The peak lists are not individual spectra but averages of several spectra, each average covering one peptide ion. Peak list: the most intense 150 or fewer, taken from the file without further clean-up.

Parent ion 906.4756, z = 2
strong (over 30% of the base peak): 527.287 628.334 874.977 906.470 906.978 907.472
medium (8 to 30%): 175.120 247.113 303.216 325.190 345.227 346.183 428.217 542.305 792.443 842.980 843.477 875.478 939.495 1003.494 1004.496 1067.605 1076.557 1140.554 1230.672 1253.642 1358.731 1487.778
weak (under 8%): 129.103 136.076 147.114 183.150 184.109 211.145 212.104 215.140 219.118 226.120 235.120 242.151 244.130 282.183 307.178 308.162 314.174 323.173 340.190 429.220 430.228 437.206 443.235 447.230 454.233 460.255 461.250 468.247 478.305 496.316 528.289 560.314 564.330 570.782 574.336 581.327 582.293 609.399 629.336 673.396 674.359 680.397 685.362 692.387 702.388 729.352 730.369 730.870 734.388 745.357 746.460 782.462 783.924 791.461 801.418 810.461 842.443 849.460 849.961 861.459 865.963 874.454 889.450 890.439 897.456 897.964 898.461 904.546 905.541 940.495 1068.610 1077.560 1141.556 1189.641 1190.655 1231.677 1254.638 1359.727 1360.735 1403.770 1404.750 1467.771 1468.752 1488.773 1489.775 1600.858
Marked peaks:
175.12 → y1
303.22 → y2
564.33 → y5
692.39 → y6
791.46 → y7
904.55 → y8
1067.61 → y9
1230.67 → y10
1358.73 → y11
1487.78 → y12
1600.86 → y13
849.46 → y14++
212.10 → b2
325.19 → b3
454.23 → b4
582.29 → b5
745.36 → b6
307.18 → b3-H2O
308.16 → b3-NH3
437.21 → b4-NH3
1003.49 → b8-H2O
184.11 → a2
897.96 → parent-NH3++
906.47 → parent++
340.19 → internal PLE
468.25 → internal PLEQ
136.08 → imm(Y)
849.96 → y14++ M+1
898.46 → parent-NH3++ M+1
905.54 → y8 M+1
906.98 → parent++ M+1
1004.50 → b8-H2O M+1
1068.61 → y9 M+1
1231.68 → y10 M+1
1359.73 → y11 M+1
1360.74 → y11 M+2
1488.77 → y12 M+1
1489.78 → y12 M+2
First choice: NPLEQYYLVQGGFKR (99%)
Calculated mass: 1810.9366 Da | Source protein: Translocation and assembly module subunit TamA (tamA, P0ADE4) | Species: Escherichia coli

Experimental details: Origin (species): Escherichia coli. Precursors were fragmented using HCD.